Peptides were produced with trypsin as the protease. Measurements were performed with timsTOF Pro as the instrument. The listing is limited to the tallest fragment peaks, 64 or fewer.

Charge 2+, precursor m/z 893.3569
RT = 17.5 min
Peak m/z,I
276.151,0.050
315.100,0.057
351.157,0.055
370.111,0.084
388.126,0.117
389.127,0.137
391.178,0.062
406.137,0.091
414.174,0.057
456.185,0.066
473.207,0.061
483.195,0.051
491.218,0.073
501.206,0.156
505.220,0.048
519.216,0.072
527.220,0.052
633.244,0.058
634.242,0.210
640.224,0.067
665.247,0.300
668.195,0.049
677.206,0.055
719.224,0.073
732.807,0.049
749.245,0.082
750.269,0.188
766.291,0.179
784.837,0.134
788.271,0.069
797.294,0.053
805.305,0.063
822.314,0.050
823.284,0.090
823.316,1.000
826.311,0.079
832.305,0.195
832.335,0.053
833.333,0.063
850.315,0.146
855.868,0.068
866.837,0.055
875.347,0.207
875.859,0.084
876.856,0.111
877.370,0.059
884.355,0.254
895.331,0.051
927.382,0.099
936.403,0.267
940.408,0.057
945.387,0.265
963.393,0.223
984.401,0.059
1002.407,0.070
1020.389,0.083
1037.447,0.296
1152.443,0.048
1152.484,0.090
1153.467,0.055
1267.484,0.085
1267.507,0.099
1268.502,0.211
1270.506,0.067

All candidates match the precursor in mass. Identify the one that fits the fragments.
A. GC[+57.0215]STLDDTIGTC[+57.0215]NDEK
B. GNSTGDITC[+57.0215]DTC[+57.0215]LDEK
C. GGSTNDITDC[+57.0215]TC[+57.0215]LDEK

Select A (GC[+57.0215]STLDDTIGTC[+57.0215]NDEK). The counts of b and y ions that match are 16 for A, 2 for B and 2 for C.

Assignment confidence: 0.99
Peak labels: {"y(2)": 276.151, "b(4)-18": 388.126, "y(3)": 391.178, "b(4)": 406.137, "b(5)-18": 501.206, "y(4)": 505.220, "b(5)": 519.216, "b(6)": 634.242, "y(5)": 665.247, "y(13)-17^2": 732.807, "y(6)": 766.291, "y(14)^2": 784.837, "y(7)-18": 805.305, "y(7)": 823.316, "b(8)-18": 832.305, "b(8)": 850.315, "prec-18^2": 884.355, "y(8)": 936.403, "b(9)-18": 945.387, "b(9)": 963.393, "b(10)-18": 1002.407, "y(9)": 1037.447, "y(10)": 1152.484, "y(11)": 1267.507}